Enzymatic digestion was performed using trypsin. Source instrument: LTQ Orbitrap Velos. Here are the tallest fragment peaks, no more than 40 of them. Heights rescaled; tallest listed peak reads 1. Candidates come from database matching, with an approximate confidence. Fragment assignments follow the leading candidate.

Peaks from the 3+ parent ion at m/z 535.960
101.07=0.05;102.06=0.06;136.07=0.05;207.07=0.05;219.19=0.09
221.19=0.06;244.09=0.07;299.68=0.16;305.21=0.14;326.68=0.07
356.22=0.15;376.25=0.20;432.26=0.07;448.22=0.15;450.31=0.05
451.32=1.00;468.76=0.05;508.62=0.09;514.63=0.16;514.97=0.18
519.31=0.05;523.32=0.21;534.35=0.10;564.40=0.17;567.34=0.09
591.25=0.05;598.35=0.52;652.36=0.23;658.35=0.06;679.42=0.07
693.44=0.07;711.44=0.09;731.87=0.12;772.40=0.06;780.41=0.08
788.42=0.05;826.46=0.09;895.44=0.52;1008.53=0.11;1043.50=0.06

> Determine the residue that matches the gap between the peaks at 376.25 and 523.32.
Gap 147.07: phenylalanine (F), residue mass 147.07.

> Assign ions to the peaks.
101.07 [Q immonium] | 102.06 [E immonium] | 244.09 [int. QD] | 299.68 [y2²⁺] | 305.21 [tag ion] | 356.22 [y3²⁺] | 376.25 [b1] | 451.32 [y1] | 468.76 [y5-H2O²⁺] | 514.63 [precursor-CH4SO³⁺] | 514.97 [precursor-CH4SO³⁺ isotope] | 523.32 [b2] | 534.35 [y2-CH4SO] | 598.35 [y2] | 652.36 [b3] | 780.41 [b4] | 826.46 [y4] | 895.44 [b5] | 1008.53 [b6]

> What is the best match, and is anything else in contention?
1. [iTRAQ8plex]-AFEQDLM[Oxidation]K[iTRAQ8plex]	almost certain, 99%